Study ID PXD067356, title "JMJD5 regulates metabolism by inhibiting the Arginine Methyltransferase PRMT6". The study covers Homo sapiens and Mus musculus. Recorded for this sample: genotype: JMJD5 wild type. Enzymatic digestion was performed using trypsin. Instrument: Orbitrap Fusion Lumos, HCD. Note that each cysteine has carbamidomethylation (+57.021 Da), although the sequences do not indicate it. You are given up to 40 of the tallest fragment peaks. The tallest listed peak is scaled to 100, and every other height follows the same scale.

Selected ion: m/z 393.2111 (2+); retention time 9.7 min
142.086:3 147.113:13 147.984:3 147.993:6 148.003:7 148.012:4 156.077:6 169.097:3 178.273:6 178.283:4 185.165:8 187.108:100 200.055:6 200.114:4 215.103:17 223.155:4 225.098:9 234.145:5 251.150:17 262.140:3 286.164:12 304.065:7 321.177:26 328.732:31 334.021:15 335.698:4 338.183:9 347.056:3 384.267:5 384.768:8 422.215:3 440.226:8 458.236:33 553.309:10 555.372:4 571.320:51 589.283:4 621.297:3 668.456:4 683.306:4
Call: DVLHSSK [99%]
Elemental formula: C33H56N10O12; Calculated monoisotopic mass: 784.4079 Da; Explained intensity: 68%; Backbone bonds with an ion: 6 of 6; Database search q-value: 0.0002; Protein: Centrosomal protein of 162 kDa (CEP162, Q5TB80); Location: 1138-1144; Taxon: Homo sapiens; Neutral mass: 784.408 Da
Fragment assignments:
- 147.11: y1
- 187.11: a2
- 215.10: b2
- 223.16: internal-LH-CO
- 225.10: internal-HS
- 234.15: y2
- 251.15: internal-LH
- 286.16: y5^2+
- 321.18: y3
- 335.70: y6^2+
- 338.18: internal-LHS
- 440.23: y4-H2O
- 458.24: y4
- 553.31: y5-H2O
- 571.32: y5
- 621.30: b6-H2O